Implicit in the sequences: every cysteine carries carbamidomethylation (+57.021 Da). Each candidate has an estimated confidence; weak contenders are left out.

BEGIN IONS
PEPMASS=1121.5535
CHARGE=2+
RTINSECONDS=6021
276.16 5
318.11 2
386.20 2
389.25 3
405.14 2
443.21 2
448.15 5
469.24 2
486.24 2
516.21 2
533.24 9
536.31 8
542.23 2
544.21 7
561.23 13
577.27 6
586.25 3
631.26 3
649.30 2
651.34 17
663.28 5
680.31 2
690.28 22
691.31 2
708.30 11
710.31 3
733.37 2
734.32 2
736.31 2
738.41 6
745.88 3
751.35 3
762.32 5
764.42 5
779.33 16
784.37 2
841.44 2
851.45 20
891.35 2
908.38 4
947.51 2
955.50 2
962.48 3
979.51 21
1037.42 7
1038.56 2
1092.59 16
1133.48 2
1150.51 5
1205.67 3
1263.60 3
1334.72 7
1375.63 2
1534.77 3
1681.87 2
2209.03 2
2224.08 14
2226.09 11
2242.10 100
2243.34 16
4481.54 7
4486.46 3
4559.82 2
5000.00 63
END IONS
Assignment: MSDDLFAEQLLQSIDFLEK
How sure: 85%
Other contenders: MSDDLFAQELLQSIDFLEK (prob. 5%)
These differ by one swap of neighbours.
PTMs: none
Precursor mass error: +2.2 ppm
Share of listed intensity explained: 44%
Backbone bonds with an ion: 8 of 18
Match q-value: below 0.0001
Order not fixed by the main ion series: M1-Q9, F16-L17, E18-K19
Annotated peaks (top candidate):
2242.10,prec+
979.51,y8+
851.45,y7+
651.34,y5+
1092.59,y9+
536.31,y4+
544.21,b5-H2O+
1037.42,b9+
764.42,y6+
762.32,b7-H2O+
1150.51,b10+
276.16,y2+
1263.60,b11+
1205.67,y10+
962.48,y8-NH3+
891.35,b8-H2O+
1133.48,b10-NH3+

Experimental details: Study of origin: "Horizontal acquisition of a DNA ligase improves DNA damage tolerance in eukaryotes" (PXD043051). The biological material was derived from Adineta vaga. Sample conditions: material: whole animal soluble protein extract. Proteins were cut into peptides with trypsin. Run on timsTOF Pro.